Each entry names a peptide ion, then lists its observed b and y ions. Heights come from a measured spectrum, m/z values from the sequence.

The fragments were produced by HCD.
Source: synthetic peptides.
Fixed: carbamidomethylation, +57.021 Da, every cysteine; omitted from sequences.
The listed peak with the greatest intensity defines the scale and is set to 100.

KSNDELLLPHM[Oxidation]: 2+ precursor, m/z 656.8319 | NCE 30
> 400.165:100 = y3
> 913.499:53 = b8
> 303.112:27 = y2
> 800.415:24 = b7
> 574.309:16 = b10++
> 513.249:14 = y4
> 166.053:12 = y1
> 687.331:10 = b6
> 445.204:9 = b4
> 1010.552:8 = b9
> 1184.562:7 = y10
> 626.333:6 = y5
> 868.460:5 = y7
> 216.134:4 = b2
> 739.417:4 = y6
> 1097.530:3 = y9
> 1147.611:3 = b10
> 330.177:2 = b3
> 983.487:2 = y8

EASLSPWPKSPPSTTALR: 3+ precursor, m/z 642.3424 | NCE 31
> 842.473:100 = y8
> 577.830:98 = y11++
> 745.420:95 = y7
> 1154.653:94 = y11
> 421.740:91 = y8++
> 762.912:78 = y14++
> 929.505:78 = y9
> 719.396:71 = y13++
> 862.970:70 = y16++
> 648.367:32 = y6
> 670.870:28 = y12++
> 201.087:20 = b2
> 373.214:16 = y7++
> 819.454:16 = y15++
> 175.119:13 = y1
> 288.119:13 = b3
> 529.304:13 = y10++
> 460.288:12 = y4
> 561.336:12 = y5
> 1057.600:11 = y10
> 898.489:7 = y17++
> 359.240:3 = y3
> 465.256:3 = y9++
> 1083.547:3 = b10
> 1340.732:3 = y12
> 288.203:2 = y2
> 1437.785:2 = y13

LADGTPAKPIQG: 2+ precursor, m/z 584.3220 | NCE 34
> 710.420:100 = y7
> 414.235:79 = y4
> 185.128:48 = b2
> 204.098:36 = y2
> 542.330:21 = y5
> 300.155:20 = b3
> 983.516:18 = y10
> 355.713:14 = y7++
> 458.225:9 = b5
> 868.489:9 = y9
> 613.367:6 = y6
> 1054.553:6 = y11
> 357.177:5 = b4
> 811.467:5 = y8
> 964.546:5 = b10
> 851.462:4 = b9
> 317.182:3 = y3
> 426.235:2 = b9++
> 626.314:1 = b7
> 754.409:1 = b8